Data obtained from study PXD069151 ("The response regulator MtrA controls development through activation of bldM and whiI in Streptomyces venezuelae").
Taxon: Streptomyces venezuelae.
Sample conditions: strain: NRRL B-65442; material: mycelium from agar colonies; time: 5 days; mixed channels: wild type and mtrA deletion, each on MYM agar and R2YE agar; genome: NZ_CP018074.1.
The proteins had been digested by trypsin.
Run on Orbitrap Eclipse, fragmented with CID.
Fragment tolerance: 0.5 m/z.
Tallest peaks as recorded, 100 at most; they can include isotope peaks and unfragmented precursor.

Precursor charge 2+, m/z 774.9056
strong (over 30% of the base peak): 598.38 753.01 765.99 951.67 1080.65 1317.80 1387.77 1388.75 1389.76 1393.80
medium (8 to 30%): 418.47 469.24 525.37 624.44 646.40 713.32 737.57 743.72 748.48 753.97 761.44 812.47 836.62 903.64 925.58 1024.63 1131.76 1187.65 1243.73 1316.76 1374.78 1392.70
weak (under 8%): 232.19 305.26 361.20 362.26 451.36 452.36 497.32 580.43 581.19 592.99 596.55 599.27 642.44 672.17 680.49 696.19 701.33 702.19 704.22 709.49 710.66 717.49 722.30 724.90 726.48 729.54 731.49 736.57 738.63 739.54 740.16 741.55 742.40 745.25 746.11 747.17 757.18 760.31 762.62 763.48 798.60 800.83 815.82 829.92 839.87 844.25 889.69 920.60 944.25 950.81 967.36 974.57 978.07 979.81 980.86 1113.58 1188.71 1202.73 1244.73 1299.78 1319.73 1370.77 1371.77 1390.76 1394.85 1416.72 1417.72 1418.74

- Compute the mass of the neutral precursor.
  1547.797 Da, the result of (m/z minus 1.00728) times 2.

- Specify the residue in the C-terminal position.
  Arginine (R).

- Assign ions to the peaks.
  469.24	y3 +YMR
598.38	y4 +E
713.32	y5 +D
812.47	y6 +V
925.58	y7 +L
1024.63	y8 +V
1187.65	y9 +Y
362.26	b1 +[TMTpro]-G
525.37	b2 +Y
624.44	b3 +V
737.57	b4 +L
836.62	b5 +V
951.67	b6 +D
1080.65	b7 +E
1243.73	b8 +Y
1374.78	b9 +M
451.36	y3-H2O
580.43	y4-H2O
497.32	a2
596.55	a3
709.49	a4
765.99	precursor-H2O++
599.27	y4 isotope
738.63	b4 isotope
1188.71	y9 isotope
1244.73	b8 isotope

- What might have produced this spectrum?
  [TMTpro]-GYVLVDEYMR (confidence 99%)

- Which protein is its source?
  Dihydrolipoyl dehydrogenase (lpdA, A0A5P2AX68), residues 286 to 295.

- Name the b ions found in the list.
  b1, b2, b3, b4, b5, b6, b7, b8 and b9.

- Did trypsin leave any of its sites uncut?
  None.